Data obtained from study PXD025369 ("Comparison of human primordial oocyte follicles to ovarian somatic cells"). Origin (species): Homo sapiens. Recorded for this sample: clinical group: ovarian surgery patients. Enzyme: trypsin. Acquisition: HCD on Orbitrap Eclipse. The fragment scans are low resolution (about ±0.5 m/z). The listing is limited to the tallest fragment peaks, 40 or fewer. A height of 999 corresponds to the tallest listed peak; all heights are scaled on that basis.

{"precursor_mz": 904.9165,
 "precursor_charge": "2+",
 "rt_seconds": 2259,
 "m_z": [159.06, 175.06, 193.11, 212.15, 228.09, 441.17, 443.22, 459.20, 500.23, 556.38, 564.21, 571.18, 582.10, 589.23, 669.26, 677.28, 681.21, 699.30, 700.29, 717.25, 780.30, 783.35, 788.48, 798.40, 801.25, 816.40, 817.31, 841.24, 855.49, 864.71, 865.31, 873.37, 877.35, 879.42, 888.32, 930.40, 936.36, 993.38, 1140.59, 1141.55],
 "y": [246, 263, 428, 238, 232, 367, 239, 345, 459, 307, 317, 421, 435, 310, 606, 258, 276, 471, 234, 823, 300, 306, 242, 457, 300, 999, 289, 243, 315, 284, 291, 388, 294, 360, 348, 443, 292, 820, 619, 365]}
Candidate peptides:
- ASASGSGAQVGGPISSGSSASS (0.90)
Modified residues: none
Precursor mass error: +0.0 ppm
Bond coverage: 9 of 21
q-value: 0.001
From protein: Prelamin-A/C (LMNA, P02545)
Protein's organism: Homo sapiens
Termini: one end was not made by the enzyme
Order not shown by the fragments: A1-S2, A3-A8, P13-I14, S16-A20
Peak labels: 193.11 y2 | 582.10 y7 | 669.26 y8 | 879.42 y10 | 936.36 y11 | 993.38 y12 | 159.06 b2 | 589.23 b8 | 717.25 b9 | 816.40 b10 | 873.37 b11 | 930.40 b12 | 1140.59 b14 | 175.06 y2-H2O | 212.15 b3-H2O | 443.22 b6-H2O | 500.23 b7-H2O | 571.18 b8-H2O | 699.30 b9-H2O | 798.40 b10-H2O | 788.48 a10 | 817.31 b10 isotope | 1141.55 b14 isotope